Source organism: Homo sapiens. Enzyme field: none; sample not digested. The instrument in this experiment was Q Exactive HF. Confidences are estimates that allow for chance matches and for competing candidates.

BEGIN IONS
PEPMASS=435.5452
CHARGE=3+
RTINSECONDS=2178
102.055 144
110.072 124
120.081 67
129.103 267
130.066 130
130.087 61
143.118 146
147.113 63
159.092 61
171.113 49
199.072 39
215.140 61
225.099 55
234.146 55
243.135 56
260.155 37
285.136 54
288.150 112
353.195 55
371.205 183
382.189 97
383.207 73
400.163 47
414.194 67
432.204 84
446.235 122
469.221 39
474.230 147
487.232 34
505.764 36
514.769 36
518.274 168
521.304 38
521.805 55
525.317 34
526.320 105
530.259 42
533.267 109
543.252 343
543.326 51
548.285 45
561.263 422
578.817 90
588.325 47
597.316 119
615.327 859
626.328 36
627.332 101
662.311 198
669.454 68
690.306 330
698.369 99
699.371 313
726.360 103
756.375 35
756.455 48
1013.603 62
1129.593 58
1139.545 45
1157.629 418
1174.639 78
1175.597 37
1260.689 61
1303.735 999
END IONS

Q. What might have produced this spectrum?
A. RMWSEPFHSK (prob. 0.99)

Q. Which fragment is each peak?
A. 102.055 is Imm-E, 110.072 is Imm-H, 120.081 is Imm-F, 129.103 is y1-H2O, 130.087 is y1-NH3, 147.113 is y1, 159.092 is Imm-W, 225.099 is HS internal, 234.146 is y2, 260.155 is a2, 285.136 is FH internal, 288.150 is b2, 353.195 is y3-H2O, 371.205 is y3, 382.189 is PFH internal, 446.235 is a3, 469.221 is PFHS internal, 474.230 is b3, 518.274 is y4, 533.267 is a4, 543.252 is b4-H2O, 561.263 is b4, 597.316 is y5-H2O, 615.327 is y5, 662.311 is a5, 690.306 is b5, 726.360 is y6-H2O

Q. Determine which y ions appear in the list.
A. y1, y2, y3, y4 and y5.

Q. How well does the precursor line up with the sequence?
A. Calculated m/z 435.5450 implies an error of +0.5 ppm.

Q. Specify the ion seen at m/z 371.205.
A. The peak at m/z 371.205 comes from y3, that is, the last 3 residues (HSK), charge 1+.

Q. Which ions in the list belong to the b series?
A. b2, b3, b4 and b5.